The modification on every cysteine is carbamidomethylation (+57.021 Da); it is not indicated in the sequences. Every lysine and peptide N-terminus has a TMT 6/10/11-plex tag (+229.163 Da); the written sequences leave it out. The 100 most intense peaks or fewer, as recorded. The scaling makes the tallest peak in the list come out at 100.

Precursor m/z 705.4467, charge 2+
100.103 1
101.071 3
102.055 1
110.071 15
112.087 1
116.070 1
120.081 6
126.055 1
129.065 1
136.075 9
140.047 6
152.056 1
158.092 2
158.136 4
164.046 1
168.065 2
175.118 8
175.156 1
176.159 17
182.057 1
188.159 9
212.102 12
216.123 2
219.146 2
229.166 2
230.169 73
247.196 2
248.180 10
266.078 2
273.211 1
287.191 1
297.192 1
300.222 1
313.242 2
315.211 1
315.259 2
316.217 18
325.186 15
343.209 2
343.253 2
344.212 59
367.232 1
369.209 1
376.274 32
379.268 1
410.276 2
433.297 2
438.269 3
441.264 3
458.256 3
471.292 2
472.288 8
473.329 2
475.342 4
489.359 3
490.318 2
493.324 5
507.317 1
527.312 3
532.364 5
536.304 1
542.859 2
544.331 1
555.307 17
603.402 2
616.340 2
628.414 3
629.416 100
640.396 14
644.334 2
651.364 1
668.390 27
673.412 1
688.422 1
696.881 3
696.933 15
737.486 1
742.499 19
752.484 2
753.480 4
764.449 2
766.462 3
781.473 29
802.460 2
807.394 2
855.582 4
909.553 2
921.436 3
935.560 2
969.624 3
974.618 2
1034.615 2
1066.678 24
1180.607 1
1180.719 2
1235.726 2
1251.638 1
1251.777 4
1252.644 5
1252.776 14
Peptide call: NPNILPGVK (99%)
Monoisotopic mass: 1408.8808 Da
Precursor error: -1.4 ppm
Intensity explained: 69%
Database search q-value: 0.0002
Taxon: Nematostella vectensis
Ions assigned: 629.42 -> y4, 230.17 -> whole tag, 344.21 -> b1, 376.27 -> y1, 781.47 -> b5, 668.39 -> b4, 1066.68 -> y8, 742.50 -> y5, 316.22 -> a1, 555.31 -> b3, 325.19 -> int(PNI), 696.93 -> parent-NH3++, 640.40 -> a4, 212.10 -> int(PN), 532.36 -> y3, 753.48 -> a5, 475.34 -> y2, 855.58 -> y6, 441.26 -> b2, 438.27 -> int(PNIL), 969.62 -> y7, 527.31 -> a3, 1034.62 -> b8, 764.45 -> b5-NH3, 315.21 -> y4++, 651.36 -> b4-NH3, 367.23 -> int(LPGV)

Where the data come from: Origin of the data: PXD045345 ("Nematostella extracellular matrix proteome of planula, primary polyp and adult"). Organism(s): Nematostella vectensis. The sample: material: decellularized mesoglea (extracellular matrix). Enzymatic digestion was performed using trypsin. Acquisition was done on Q Exactive.